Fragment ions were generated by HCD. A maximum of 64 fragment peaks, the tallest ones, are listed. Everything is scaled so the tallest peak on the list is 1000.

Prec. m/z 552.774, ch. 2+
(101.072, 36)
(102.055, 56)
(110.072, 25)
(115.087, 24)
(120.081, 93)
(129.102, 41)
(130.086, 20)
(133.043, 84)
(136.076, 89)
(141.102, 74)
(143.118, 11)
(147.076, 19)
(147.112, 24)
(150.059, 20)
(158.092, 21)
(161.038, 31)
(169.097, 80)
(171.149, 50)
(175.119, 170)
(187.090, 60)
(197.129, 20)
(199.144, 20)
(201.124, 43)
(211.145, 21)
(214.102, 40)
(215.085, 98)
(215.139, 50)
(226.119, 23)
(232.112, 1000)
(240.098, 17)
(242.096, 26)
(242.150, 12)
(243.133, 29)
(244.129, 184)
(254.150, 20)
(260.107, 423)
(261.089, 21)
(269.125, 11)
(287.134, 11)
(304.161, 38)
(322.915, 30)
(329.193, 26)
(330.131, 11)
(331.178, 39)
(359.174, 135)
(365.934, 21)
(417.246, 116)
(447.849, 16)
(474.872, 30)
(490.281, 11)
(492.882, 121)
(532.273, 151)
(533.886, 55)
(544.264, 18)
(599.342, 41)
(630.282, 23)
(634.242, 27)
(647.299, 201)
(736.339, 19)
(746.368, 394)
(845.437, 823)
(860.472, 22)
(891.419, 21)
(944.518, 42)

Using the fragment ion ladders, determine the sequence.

From precursor m/z 552.774 and charge 2+, the neutral mass comes to 1103.533 Da.

y series read C-terminus first; origin at water plus a proton (19.018):
y1 175.119: +156.101 = R
y2 304.161: +129.042 = E
y3 417.246: +113.085 = L/I
y4 532.273: +115.027 = D
y5 647.299: +115.026 = D
y6 746.368: +99.069 = V
y7 845.437: +99.069 = V
Remainder from the last y ion to MH+: 259.10 = a gap consistent with C(+57.02) + V, or M + Q

From the N-terminus, the b series, with one proton (1.007) as its origin:
b2 260.107: +259.100 = a gap consistent with C(+57.02) + V, or M + Q
b3 359.174: +99.067 = V

Result: [259.100]VVDDLER, incomplete where a mass is shown. I and L are not distinguished.

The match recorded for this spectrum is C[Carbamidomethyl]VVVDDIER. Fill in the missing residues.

C[Carbamidomethyl]V weighs 259.099, for the gap of 259.100.
The whole peptide comes to 1103.528 Da, against 1103.533 measured.

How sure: very high
Annotated peaks:
102.06  imm. E
133.04  a1
158.09  y1-NH3
171.15  VV-CO internal
175.12  y1
199.14  VV internal
215.14  IE-CO internal
232.11  a2
242.10  b2-H2O
243.13  IE internal
260.11  b2
287.13  y2-NH3
304.16  y2
330.13  VDD internal
331.18  a3
359.17  b3
417.25  y3
532.27  y4
544.26  parent-NH3++
647.30  y5
746.37  y6
845.44  y7